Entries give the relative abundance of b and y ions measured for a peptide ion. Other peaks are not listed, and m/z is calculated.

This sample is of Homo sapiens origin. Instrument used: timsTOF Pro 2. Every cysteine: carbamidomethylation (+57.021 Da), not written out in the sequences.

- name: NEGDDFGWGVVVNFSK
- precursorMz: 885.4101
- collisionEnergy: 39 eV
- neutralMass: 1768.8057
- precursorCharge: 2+
# m/z,norm. int.,Annotation
381.213,460,y3
416.141,712,b4
495.256,460,y4
531.168,414,b5
594.325,874,y5
678.237,701,b6
693.393,1000,y6
735.258,575,b7
792.461,483,y7
849.483,287,y8
1035.562,414,y9
1077.427,368,b10
1092.584,621,y10
1176.496,563,b11
1239.652,552,y11
1275.564,253,b12
1469.706,264,y13

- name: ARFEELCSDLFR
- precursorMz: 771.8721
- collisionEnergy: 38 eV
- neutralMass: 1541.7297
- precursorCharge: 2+
# m/z,norm. int.,Annotation
228.146,562,b2
322.187,688,y2
375.214,925,b3
435.271,812,y3
504.257,425,b4
633.299,800,b5
637.330,825,y5
746.383,625,b6
797.361,513,y6
906.414,112,b7
910.445,862,y7
993.446,112,b8
1039.488,538,y8
1108.473,150,b9
1221.557,250,b10
1315.599,1000,y10
1368.625,525,b11

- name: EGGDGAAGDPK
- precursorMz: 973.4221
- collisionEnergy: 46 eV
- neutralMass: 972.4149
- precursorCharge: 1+
# m/z,norm. int.,Annotation
416.214,308,y4
487.178,808,b6
487.251,1000,y5
558.215,526,b7
615.237,923,b8
615.310,539,y7
730.264,577,b9
730.337,282,y8
787.358,769,y9

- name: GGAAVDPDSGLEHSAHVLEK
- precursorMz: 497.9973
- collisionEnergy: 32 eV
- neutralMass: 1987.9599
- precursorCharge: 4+
# m/z,norm. int.,Annotation
276.155,680,y2
389.239,1000,y3
471.220,492,b6
625.367,771,y5
653.841,623,y12 2+
696.404,459,y6
711.355,443,y13 2+
759.881,484,y14 2+
783.436,779,y7
1049.537,369,y9